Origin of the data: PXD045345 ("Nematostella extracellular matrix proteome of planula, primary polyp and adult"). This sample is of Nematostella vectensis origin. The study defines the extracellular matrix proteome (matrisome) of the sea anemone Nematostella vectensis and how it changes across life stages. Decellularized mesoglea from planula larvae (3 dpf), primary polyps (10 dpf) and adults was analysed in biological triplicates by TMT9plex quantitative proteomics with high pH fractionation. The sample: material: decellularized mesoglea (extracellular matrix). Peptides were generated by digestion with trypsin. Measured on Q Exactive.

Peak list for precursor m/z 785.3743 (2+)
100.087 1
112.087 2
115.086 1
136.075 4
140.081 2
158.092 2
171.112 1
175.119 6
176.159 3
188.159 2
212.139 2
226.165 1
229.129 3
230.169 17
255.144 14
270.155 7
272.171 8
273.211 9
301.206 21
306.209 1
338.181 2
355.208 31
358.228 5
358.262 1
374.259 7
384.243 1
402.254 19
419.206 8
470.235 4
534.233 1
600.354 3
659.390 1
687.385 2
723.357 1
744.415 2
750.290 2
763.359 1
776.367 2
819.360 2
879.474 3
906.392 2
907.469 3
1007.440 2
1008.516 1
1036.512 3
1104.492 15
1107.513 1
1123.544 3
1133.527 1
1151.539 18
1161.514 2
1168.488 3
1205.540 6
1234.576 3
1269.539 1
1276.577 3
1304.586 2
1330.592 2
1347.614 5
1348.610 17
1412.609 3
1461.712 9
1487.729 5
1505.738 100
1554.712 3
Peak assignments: 112.087 (imm(R-NH3)), 136.075 (imm(Y)), 158.092 (y1-NH3), 175.119 (y1), 230.169 (cleaved tag), 255.144 (y2-NH3), 272.171 (y2), 273.211 (a1), 301.206 (b1), 355.208 (y3-CH4SO), 374.259 (a2), 384.243 (b2-H2O), 402.254 (b2), 419.206 (y3), 470.235 (y4-CH4SO), 534.233 (y4), 600.354 (b4), 659.390 (a5), 687.385 (b5), 776.367 (p-H2O^2+), 819.360 (y7-CH4SO), 879.474 (a7), 906.392 (y8-CH4SO), 907.469 (b7), 1007.440 (y9-CH4SO), 1008.516 (a8), 1036.512 (b8), 1104.492 (y10-CH4SO), 1123.544 (a9), 1133.527 (b9-H2O), 1151.539 (b9), 1168.488 (y10), 1205.540 (y11-CH4SO), 1234.576 (b10-CH4SO), 1269.539 (y11)
Top candidate: (+229.16)-ATPTSGYEDM(+15.99)PR (0.99)
Modified residues: a TMT 6/10/11-plex tag on the N-terminus and oxidation on M10
Elemental formula: C63[13C]4H105N16[15N]O24S
Monoisotopic mass: 1568.7344 Da
Mass error: -0.2 ppm
Bonds covered: 9 of 11